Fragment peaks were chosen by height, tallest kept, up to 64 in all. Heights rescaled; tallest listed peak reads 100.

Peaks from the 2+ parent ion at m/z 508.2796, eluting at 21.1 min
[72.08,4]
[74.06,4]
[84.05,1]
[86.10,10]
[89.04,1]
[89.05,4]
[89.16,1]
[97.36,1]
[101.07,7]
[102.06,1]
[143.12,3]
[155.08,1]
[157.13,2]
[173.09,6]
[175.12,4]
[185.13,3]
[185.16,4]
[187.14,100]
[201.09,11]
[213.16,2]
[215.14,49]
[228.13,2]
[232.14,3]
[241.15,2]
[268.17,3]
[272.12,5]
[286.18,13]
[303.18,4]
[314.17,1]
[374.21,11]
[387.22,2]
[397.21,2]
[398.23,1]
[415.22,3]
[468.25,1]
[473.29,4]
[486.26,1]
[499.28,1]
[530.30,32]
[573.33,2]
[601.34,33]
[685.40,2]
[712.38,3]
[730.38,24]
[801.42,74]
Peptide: TLAEAGVAAGR
Reliability: 0.99
PTMs: none | Formula: C42H74N14O15 | Share of listed intensity explained: 93% | Cleavages seen: 9 of 10 | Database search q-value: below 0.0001 | From protein: Beta-lactamase domain protein (Pden_2228, A1B476) | Residues: 244-254 | Protein's organism: Paracoccus denitrificans
Explained peaks: {"imm(V)": 72.08, "a1": 74.06, "imm(E-H2O)": 84.05, "imm(L/I)": 86.10, "imm(E)": 102.06, "internal LA-CO": 157.13, "internal AE-CO": 173.09, "y1": 175.12, "internal LA": 185.13, "a2": 187.14, "internal AE": 201.09, "b2": 215.14, "internal AGV": 228.13, "y2": 232.14, "b3-H2O": 268.17, "internal AEA": 272.12, "b3": 286.18, "y3": 303.18, "internal LAE": 314.17, "y4": 374.21, "a4": 387.22, "b4-H2O": 397.21, "b4": 415.22, "b5-H2O": 468.25, "y5": 473.29, "b5": 486.26, "y6": 530.30, "y7": 601.34, "y8-H2O": 712.38, "y8": 730.38, "y9": 801.42}

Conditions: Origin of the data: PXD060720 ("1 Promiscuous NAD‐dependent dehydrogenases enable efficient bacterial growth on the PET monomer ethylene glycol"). Sampled organism(s): Paracoccus denitrificans SD1. The protease here was trypsin. Spectra were acquired by HCD fragmentation; the instrument was Orbitrap Exploris 480.